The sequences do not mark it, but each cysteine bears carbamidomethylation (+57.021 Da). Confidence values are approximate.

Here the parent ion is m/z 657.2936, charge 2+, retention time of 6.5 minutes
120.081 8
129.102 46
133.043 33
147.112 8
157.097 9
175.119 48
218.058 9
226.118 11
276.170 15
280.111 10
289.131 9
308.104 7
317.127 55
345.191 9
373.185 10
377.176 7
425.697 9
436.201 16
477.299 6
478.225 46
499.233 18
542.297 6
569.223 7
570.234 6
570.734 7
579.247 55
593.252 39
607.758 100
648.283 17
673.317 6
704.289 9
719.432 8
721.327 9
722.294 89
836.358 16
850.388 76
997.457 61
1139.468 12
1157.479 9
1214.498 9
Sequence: VGCFKEDTSDR (prob. 99%)
Calculated monoisotopic mass: 1312.5718 Da | Precursor error: +0.7 ppm | Matched intensity: 92% | Cleavages seen: 9 of 10 | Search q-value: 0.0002 | Neutral mass: 1312.573 Da
Assignments: {"imm F": 120.081, "a2": 129.102, "imm C(cam)": 133.043, "b2": 157.097, "y1": 175.119, "internal GC": 218.058, "internal FK": 276.170, "internal CF-CO": 280.111, "a3": 289.131, "internal CF": 308.104, "b3": 317.127, "y3": 377.176, "y7++": 425.697, "internal CFK": 436.201, "y4": 478.225, "y8++": 499.233, "b10++": 570.234, "y9-NH3++": 570.734, "y9++": 579.247, "y5": 593.252, "y10++": 607.758, "parent-H2O++": 648.283, "y6-H2O": 704.289, "b6": 721.327, "y6": 722.294, "b7": 836.358, "y7": 850.388, "y8": 997.457, "b10": 1139.468, "y9": 1157.479, "y10": 1214.498}

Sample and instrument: Enzymatic digestion was performed using trypsin. Fragmented using HCD.